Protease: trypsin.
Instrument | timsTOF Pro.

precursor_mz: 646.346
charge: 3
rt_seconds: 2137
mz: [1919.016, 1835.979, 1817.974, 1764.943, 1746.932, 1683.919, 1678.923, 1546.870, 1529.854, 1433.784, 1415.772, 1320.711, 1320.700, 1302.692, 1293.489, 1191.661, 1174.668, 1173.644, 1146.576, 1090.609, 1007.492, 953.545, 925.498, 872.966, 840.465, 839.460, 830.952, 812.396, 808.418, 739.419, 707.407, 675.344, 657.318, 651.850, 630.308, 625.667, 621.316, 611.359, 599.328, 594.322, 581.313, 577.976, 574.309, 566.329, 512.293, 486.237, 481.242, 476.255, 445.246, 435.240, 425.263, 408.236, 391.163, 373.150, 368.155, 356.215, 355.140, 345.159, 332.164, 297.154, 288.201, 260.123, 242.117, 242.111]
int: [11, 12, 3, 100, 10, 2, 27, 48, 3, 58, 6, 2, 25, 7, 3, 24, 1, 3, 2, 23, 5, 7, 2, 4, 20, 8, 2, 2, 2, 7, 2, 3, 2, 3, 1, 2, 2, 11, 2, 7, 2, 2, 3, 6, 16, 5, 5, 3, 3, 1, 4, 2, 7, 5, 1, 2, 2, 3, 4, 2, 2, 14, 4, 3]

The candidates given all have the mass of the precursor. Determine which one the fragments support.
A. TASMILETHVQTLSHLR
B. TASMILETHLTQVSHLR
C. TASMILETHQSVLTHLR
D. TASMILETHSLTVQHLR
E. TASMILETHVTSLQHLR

B.

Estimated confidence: 99%
Peak annotations: 288.201 (y_2+ +LR), 425.263 (y_3+ +H), 512.293 (y_4+ +S), 611.359 (y_5+ +V), 739.419 (y_6+ +Q), 840.465 (y_7+ +T), 953.545 (y_8+ +L), 1090.609 (y_9+ +H), 1191.661 (y_10+ +T), 1320.700 (y_11+ +E), 1433.784 (y_12+ +L), 1546.870 (y_13+ +I), 839.460 (y_14++ +M), 1764.943 (y_15+ +S), 1835.979 (y_16+ +A), 260.123 (b_3+ +TAS), 391.163 (b_4+ +M), 408.236 (y_3-NH3+), 1173.644 (y_10-H2O+), 1302.692 (y_11-H2O+), 651.850 (y_11-H2O++), 1415.772 (y_12-H2O+), 1529.854 (y_13-NH3+), 830.952 (y_14-NH3++), 1746.932 (y_15-H2O+), 1817.974 (y_16-H2O+), 242.111 (b_3-H2O+), 373.150 (b_4-H2O+), 486.237 (b_5-H2O+), 599.328 (b_6-H2O+), 872.966 (b_16-H2O++), 332.164 (internal SMI), 356.215 (internal ILE), 368.155 (internal ETH), 445.246 (internal SMIL), 481.242 (internal LETH)